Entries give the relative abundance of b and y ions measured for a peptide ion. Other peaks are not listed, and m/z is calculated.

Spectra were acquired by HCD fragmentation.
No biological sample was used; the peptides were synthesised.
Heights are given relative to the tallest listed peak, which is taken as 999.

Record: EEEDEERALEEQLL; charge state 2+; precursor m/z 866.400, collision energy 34
<peaks>
* m/z=132.102 | y=250 | id=y1
* m/z=245.186 | y=549 | id=y2
* m/z=259.092 | y=639 | id=b2
* m/z=388.135 | y=70 | id=b3
* m/z=494.696 | y=90 | id=b8 2+
* m/z=615.760 | y=80 | id=b10 2+
* m/z=917.348 | y=170 | id=b7
* m/z=988.385 | y=280 | id=b8
* m/z=1101.469 | y=769 | id=b9
* m/z=1230.512 | y=789 | id=b10
* m/z=1344.664 | y=160 | id=y11
* m/z=1359.555 | y=999 | id=b11
* m/z=1473.707 | y=130 | id=y12
* m/z=1487.613 | y=689 | id=b12
</peaks>

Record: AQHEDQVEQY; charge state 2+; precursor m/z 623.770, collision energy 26
<peaks>
* m/z=182.081 | y=260 | id=y1
* m/z=200.103 | y=20 | id=b2
* m/z=310.140 | y=330 | id=y2
* m/z=337.162 | y=40 | id=b3
* m/z=355.149 | y=60 | id=b6 2+
* m/z=404.683 | y=110 | id=b7 2+
* m/z=439.182 | y=80 | id=y3
* m/z=466.204 | y=70 | id=b4
* m/z=469.204 | y=290 | id=b8 2+
* m/z=524.223 | y=40 | id=y8 2+
* m/z=533.233 | y=180 | id=b9 2+
* m/z=538.251 | y=20 | id=y4
* m/z=581.231 | y=100 | id=b5
* m/z=709.290 | y=450 | id=b6
* m/z=808.358 | y=939 | id=b7
* m/z=937.401 | y=999 | id=b8
* m/z=1047.438 | y=30 | id=y8
* m/z=1065.460 | y=270 | id=b9
</peaks>

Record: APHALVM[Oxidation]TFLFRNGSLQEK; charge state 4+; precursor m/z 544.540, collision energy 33
<peaks>
* m/z=147.113 | y=253 | id=y1
* m/z=169.097 | y=80 | id=b2
* m/z=276.155 | y=146 | id=y2
* m/z=295.176 | y=27 | id=b6 2+
* m/z=306.156 | y=120 | id=b3
* m/z=360.193 | y=13 | id=y9 3+
* m/z=368.694 | y=27 | id=b7 2+
* m/z=377.193 | y=160 | id=b4
* m/z=404.214 | y=27 | id=y3
* m/z=466.251 | y=13 | id=y8 2+
* m/z=490.277 | y=213 | id=b5
* m/z=517.298 | y=67 | id=y4
* m/z=539.786 | y=493 | id=y9 2+
* m/z=589.346 | y=320 | id=b6
* m/z=596.328 | y=999 | id=y10 2+
* m/z=600.322 | y=27 | id=y15 3+
* m/z=604.330 | y=27 | id=y5
* m/z=661.352 | y=80 | id=y6
* m/z=669.862 | y=440 | id=y11 2+
* m/z=720.386 | y=546 | id=y12 2+
* m/z=736.381 | y=67 | id=b7
* m/z=775.394 | y=67 | id=y7
* m/z=793.903 | y=40 | id=y13 2+
* m/z=837.429 | y=80 | id=b8
* m/z=931.496 | y=27 | id=y8
* m/z=1078.564 | y=27 | id=y9
</peaks>

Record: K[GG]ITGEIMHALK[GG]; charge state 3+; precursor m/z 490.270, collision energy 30
<peaks>
* m/z=131.081 | y=50 | id=y1 2+
* m/z=261.156 | y=430 | id=y1
* m/z=356.229 | y=619 | id=b2
* m/z=374.240 | y=100 | id=y2
* m/z=378.716 | y=30 | id=b6 2+
* m/z=413.734 | y=30 | id=y6 2+
* m/z=444.236 | y=30 | id=b7 2+
* m/z=457.277 | y=300 | id=b3
* m/z=478.255 | y=210 | id=y7 2+
* m/z=506.766 | y=40 | id=y8 2+
* m/z=512.766 | y=519 | id=b8 2+
* m/z=514.298 | y=130 | id=b4
* m/z=548.284 | y=999 | id=b9 2+
* m/z=557.290 | y=150 | id=y9 2+
* m/z=582.336 | y=100 | id=y4
* m/z=604.826 | y=559 | id=b10 2+
* m/z=613.832 | y=390 | id=y10 2+
* m/z=643.341 | y=579 | id=b5
* m/z=713.376 | y=100 | id=y5
* m/z=756.425 | y=340 | id=b6
* m/z=826.460 | y=90 | id=y6
* m/z=887.466 | y=250 | id=b7
* m/z=955.503 | y=200 | id=y7
* m/z=1012.524 | y=50 | id=y8
* m/z=1095.562 | y=60 | id=b9
* m/z=1113.572 | y=60 | id=y9
</peaks>

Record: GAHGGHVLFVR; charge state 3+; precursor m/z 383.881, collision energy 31
<peaks>
* m/z=129.066 | y=30 | id=b2
* m/z=175.119 | y=340 | id=y1
* m/z=259.117 | y=270 | id=b6 2+
* m/z=266.125 | y=70 | id=b3
* m/z=267.674 | y=20 | id=y4 2+
* m/z=274.187 | y=120 | id=y2
* m/z=308.651 | y=110 | id=b7 2+
* m/z=323.146 | y=30 | id=b4
* m/z=365.193 | y=40 | id=b8 2+
* m/z=380.168 | y=70 | id=b5
* m/z=385.737 | y=80 | id=y6 2+
* m/z=414.248 | y=20 | id=y7 2+
* m/z=421.256 | y=779 | id=y3
* m/z=442.759 | y=120 | id=y8 2+
* m/z=511.288 | y=110 | id=y9 2+
* m/z=517.227 | y=490 | id=b6
* m/z=534.340 | y=999 | id=y4
* m/z=616.295 | y=50 | id=b7
* m/z=633.408 | y=270 | id=y5
* m/z=770.467 | y=20 | id=y6
* m/z=827.489 | y=30 | id=y7
* m/z=884.510 | y=70 | id=y8
</peaks>